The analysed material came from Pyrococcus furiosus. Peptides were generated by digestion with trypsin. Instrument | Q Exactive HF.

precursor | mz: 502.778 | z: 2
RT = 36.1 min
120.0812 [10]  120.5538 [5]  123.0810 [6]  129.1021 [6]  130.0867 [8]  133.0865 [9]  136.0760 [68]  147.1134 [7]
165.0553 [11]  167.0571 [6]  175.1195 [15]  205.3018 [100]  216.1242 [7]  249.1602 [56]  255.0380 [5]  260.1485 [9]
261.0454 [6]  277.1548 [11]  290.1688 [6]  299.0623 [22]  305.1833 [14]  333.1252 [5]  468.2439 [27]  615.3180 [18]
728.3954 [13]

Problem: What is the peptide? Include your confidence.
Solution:
1. IYLFYGTK (0.99)

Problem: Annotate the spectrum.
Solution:
| m/z | ion |
|---|---|
| 120.08 | imm. F |
| 129.10 | y1-H2O |
| 130.09 | y1-NH3 |
| 136.08 | imm. Y |
| 147.11 | y1 |
| 249.16 | a2 |
| 277.15 | b2 |
| 305.18 | y3 |
| 468.24 | y4 |
| 615.32 | y5 |
| 728.40 | y6 |

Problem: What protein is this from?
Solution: Sulfhydrogenase 2 subunit gamma (shyC, E7FHW8), residues 139 to 146.

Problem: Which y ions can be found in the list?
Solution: y1, y3, y4, y5 and y6.